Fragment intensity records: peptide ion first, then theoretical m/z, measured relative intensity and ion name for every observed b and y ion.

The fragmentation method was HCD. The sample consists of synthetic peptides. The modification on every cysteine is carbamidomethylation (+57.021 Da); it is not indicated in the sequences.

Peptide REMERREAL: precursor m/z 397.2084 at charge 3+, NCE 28
132.102	418	y1
203.139	141	y2
286.151	510	b2
322.696	999	y5(2+)
417.191	162	b3
429.722	187	b6(2+)
452.737	719	y7(2+)
517.258	530	y8(2+)
546.234	627	b4

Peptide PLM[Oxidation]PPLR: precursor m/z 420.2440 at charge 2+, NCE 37
175.119	280	y1
211.144	552	b2
241.658	56	y4(2+)
288.203	29	y2
358.180	89	b3
385.256	172	y3
455.232	9	b4
482.309	999	y4
629.344	191	y5
742.428	90	y6

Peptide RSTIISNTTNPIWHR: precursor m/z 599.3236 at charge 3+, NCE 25
175.119	104	y1
244.140	9	b2
249.632	9	y3(2+)
286.182	27	b5(2+)
312.178	121	y2
329.698	14	b6(2+)
354.701	434	y5(2+)
386.719	14	b7(2+)
411.722	160	y6(2+)
437.243	206	b8(2+)
458.272	129	b4
462.246	123	y7(2+)
487.767	14	b9(2+)
498.257	281	y3
512.770	77	y8(2+)
544.788	49	b10(2+)
569.791	31	y9(2+)
571.356	278	b5
593.315	501	b11(2+)
611.341	108	y4
613.307	60	y10(2+)
658.388	128	b6
708.394	999	y5
772.431	197	b7
811.426	70	b14(2+)
822.437	478	y6
873.479	162	b8
923.485	170	y7
974.527	138	b9
1024.532	38	y8
1088.569	236	b10
1225.607	12	y10

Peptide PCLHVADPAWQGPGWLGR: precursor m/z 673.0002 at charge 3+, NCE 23
175.119	52	y1
232.140	91	y2
343.193	225	y6(2+)
345.224	121	y3
371.703	173	y7(2+)
397.187	137	b7(2+)
435.733	135	y8(2+)
445.713	109	b8(2+)
481.232	244	b9(2+)
508.234	40	b4
528.772	223	y9(2+)
531.304	33	y4
574.271	336	b10(2+)
588.325	90	y5
607.302	81	b5
612.817	191	y11(2+)
638.301	445	b11(2+)
666.811	261	b12(2+)
670.331	62	y12(2+)
678.339	63	b6
685.378	472	y6
742.399	999	y7
743.848	37	b14(2+)
793.366	245	b7
870.458	356	y8
961.456	455	b9
1056.537	83	y9
1147.535	142	b10
1275.594	42	b11
1332.615	36	b12

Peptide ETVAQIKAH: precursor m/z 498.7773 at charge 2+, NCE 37
156.077	999	y1
227.114	654	y2
231.098	417	b2
298.679	41	y5(2+)
330.166	89	b3
334.198	259	y6(2+)
355.209	690	y3
383.732	102	y7(2+)
401.203	45	b4
434.256	35	y8(2+)
468.293	593	y4
596.352	267	y5
642.346	13	b6
667.389	939	y6
766.457	222	y7
841.478	30	b8
867.505	22	y8

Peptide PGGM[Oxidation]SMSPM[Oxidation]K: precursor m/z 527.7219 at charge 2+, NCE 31
147.113	579	y1
155.081	485	b2
212.103	561	b3
359.138	366	b4
391.201	831	y3
478.233	423	y4
664.243	468	b7
696.305	578	y6
900.362	419	y8
908.331	233	b9
957.384	999	y9

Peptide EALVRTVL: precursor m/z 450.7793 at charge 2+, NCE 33
132.102	470	y1
201.087	230	b2
231.170	42	y2
294.197	3	y5(2+)
314.171	32	b3
332.218	8	y3
350.739	13	y6(2+)
488.319	637	y4
587.388	999	y5
670.388	64	b6
700.472	767	y6
769.457	41	b7
771.509	141	y7

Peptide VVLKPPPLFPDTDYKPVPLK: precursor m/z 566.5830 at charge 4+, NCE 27
147.113	170	y1
199.144	205	b2
277.189	32	y5(2+)
312.228	26	b3
317.718	220	b6(2+)
357.250	256	y3
366.244	102	b7(2+)
422.768	497	y7(2+)
424.899	138	y11(3+)
473.922	54	y12(3+)
496.321	132	b9(2+)
530.805	211	y9(2+)
537.376	93	b5
543.968	37	y14(3+)
553.371	475	y5
576.319	413	y15(3+)
588.319	42	y10(2+)
602.360	39	b11(2+)
603.338	33	b16(3+)
608.670	377	y16(3+)
634.429	34	b6
636.361	53	b17(3+)
636.845	999	y11(2+)
651.368	33	y17(3+)
689.063	271	y18(3+)
706.406	52	b19(3+)
710.380	563	y12(2+)
710.398	563	b13(2+)
722.085	86	y19(3+)
766.922	75	y13(2+)
844.565	200	b8
863.974	547	y15(2+)
912.501	183	y16(2+)
991.634	126	b9
1175.631	28	y10
1272.683	38	y11

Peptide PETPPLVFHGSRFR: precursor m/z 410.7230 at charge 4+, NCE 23
175.119	17	y1
227.103	62	b2
253.805	27	y6(3+)
302.828	92	y7(3+)
311.675	49	y5(2+)
322.187	6	y2
328.150	57	b3
335.851	76	y8(3+)
380.204	247	y6(2+)
405.896	60	y10(3+)
425.203	75	b4
438.247	353	y11(3+)
453.738	977	y7(2+)
471.930	61	y12(3+)
503.272	999	y8(2+)
509.771	4	b9(2+)
522.256	95	b5
565.320	9	y4
608.341	304	y10(2+)
622.342	18	y5
635.340	227	b6
656.867	68	y11(2+)
734.408	41	b7
881.477	4	b8

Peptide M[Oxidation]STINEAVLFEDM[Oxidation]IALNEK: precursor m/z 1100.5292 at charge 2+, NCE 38
147.113	129	y1
235.075	999	b2
276.155	141	y2
336.122	260	b3
390.198	466	y3
503.282	470	y4
563.249	50	b5
574.320	629	y5
687.404	195	y6
692.292	59	b6
834.439	149	y7
949.466	54	y8
1225.577	66	y10

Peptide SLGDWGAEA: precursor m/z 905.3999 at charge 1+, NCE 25
201.123	73	b2
219.098	37	y2
258.145	12	b3
290.135	47	y3
347.156	61	y4
373.172	292	b4
533.235	548	y5
559.251	642	b5
616.273	545	b6
648.262	60	y6
687.310	999	b7
705.284	219	y7
816.352	976	b8
818.368	17	y8